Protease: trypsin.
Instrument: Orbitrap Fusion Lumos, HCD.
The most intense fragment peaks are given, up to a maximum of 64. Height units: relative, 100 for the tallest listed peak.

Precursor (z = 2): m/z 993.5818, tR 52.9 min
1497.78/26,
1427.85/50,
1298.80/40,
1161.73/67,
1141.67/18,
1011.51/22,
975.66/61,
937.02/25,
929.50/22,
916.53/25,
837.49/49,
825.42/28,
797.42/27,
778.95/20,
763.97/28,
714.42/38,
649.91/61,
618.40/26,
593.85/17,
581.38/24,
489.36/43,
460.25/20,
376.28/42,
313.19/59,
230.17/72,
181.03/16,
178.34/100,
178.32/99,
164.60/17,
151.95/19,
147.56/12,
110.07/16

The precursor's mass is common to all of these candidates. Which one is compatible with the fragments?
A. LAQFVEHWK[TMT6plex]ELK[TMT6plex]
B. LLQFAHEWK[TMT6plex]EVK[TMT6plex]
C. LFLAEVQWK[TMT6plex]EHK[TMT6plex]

A. Totals of matched b and y ions: 17 for A, 2 for B and 2 for C.

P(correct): 99%
What each peak is:
m/z 110.07: immonium H
m/z 230.17: whole tag
m/z 313.19: b3
m/z 376.28: y1
m/z 460.25: b4
m/z 489.36: y2
m/z 618.40: y3
m/z 649.91: y6++
m/z 714.42: y7++
m/z 763.97: y8++
m/z 797.42: b11-NH3++
m/z 825.42: b7
m/z 837.49: y9++
m/z 937.02: y11++
m/z 975.66: y4
m/z 1011.51: b8
m/z 1161.73: y5
m/z 1298.80: y6
m/z 1427.85: y7
m/z 1497.78: b10